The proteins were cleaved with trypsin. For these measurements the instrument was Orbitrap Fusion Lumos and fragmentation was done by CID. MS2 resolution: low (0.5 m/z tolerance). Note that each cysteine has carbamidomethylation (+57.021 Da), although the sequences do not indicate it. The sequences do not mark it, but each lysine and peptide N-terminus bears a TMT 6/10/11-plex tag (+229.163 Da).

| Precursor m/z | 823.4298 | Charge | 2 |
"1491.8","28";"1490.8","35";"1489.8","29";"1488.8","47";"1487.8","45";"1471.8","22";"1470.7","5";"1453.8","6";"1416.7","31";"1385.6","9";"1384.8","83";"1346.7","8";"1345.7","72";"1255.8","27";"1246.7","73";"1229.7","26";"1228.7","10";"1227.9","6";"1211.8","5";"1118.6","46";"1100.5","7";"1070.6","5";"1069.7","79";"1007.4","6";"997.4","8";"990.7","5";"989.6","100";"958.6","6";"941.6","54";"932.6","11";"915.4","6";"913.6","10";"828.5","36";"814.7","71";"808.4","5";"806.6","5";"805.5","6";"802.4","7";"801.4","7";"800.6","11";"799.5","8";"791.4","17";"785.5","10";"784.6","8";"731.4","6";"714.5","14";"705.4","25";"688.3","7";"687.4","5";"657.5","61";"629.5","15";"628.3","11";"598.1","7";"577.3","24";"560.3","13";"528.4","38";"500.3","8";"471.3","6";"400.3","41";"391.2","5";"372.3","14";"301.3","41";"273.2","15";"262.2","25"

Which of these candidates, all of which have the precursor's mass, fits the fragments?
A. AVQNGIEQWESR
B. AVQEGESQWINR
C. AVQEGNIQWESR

C
b and y ions matched: 15 for A, 11 for B and 20 for C.

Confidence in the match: 0.99
Annotation: 262.2 = y2, 273.2 = a1, 301.3 = b1, 372.3 = a2, 391.2 = y3, 400.3 = b2, 500.3 = a3, 528.4 = b3, 577.3 = y4, 629.5 = a4, 657.5 = b4, 687.4 = y5-H2O, 688.3 = y5-NH3, 705.4 = y5, 714.5 = b5, 814.7 = prec-H2O^2+, 828.5 = b6, 913.6 = a7, 915.4 = y7-NH3, 932.6 = y7, 941.6 = b7, 989.6 = y8, 990.7 = y8 isotope, 1069.7 = b8, 1070.6 = b8 isotope, 1100.5 = y9-H2O, 1118.6 = y9, 1228.7 = y10-H2O, 1229.7 = y10-NH3, 1246.7 = y10, 1255.8 = b9, 1345.7 = y11, 1346.7 = y11 isotope, 1384.8 = b10, 1385.6 = b10 isotope, 1453.8 = b11-H2O, 1471.8 = b11